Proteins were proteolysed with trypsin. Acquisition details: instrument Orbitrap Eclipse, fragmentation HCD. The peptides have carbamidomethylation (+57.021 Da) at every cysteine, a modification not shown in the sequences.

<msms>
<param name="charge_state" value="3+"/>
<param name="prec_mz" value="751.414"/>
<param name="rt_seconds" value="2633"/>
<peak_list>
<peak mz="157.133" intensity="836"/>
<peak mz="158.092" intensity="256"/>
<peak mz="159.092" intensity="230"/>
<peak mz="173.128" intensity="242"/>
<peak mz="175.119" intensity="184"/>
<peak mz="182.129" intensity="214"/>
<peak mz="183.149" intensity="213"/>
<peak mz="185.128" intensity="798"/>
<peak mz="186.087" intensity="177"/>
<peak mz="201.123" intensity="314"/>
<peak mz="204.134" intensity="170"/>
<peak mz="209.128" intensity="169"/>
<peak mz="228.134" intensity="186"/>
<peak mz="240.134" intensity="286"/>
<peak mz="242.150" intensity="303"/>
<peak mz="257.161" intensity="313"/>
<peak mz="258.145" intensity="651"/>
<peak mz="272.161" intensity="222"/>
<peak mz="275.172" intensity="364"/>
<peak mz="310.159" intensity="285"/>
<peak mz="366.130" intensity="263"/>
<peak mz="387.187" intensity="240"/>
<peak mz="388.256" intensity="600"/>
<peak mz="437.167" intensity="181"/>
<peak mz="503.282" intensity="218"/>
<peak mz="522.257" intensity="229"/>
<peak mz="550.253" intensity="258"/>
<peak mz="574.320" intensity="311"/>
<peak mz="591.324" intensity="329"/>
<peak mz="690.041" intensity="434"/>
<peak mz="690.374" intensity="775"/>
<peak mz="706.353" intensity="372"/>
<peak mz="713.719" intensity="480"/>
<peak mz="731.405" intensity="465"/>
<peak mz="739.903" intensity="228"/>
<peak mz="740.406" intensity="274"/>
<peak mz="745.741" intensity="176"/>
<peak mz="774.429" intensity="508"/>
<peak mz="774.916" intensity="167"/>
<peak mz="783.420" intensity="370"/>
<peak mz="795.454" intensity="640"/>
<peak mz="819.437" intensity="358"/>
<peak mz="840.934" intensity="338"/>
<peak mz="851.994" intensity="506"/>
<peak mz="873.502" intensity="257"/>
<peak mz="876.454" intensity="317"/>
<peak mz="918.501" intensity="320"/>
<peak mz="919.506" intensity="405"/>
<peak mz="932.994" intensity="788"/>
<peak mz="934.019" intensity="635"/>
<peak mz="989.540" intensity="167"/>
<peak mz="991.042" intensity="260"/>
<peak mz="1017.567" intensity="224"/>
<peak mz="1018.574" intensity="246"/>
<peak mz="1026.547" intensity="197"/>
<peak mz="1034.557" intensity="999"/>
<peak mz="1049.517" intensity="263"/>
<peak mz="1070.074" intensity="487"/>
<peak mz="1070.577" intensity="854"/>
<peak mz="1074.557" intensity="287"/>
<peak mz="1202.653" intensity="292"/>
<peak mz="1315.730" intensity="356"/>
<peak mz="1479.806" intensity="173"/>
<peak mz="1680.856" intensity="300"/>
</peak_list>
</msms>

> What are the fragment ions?
ion	m/z
a2	157.133
internal SL-CO	173.128
b2	185.128
internal SL	201.123
internal LQ	242.150
y2-H2O	257.161
y2-NH3	258.145
b3	272.161
y2	275.172
internal SDY	366.130
b4	387.187
y3	388.256
internal ASDY	437.167
y4	503.282
a5	522.257
b5	550.253
y5	574.320
y18 3+	690.041
b12 2+	690.374
y19 3+	713.719
y13 2+	731.405
b13 2+	739.903
b13 2+ 13C	740.406
parent-NH3 3+	745.741
y7	774.429
b14 2+	783.420
y14 2+	795.454
y15 2+	851.994
y8	873.502
b17 2+	932.994
b18 2+	989.540
y17 2+	991.042
y18 2+	1034.557
y19 2+	1070.074
y19 2+ 13C	1070.577

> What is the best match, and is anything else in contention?
IASDYLKGRVFEVSLADLQK
Match probability: 99%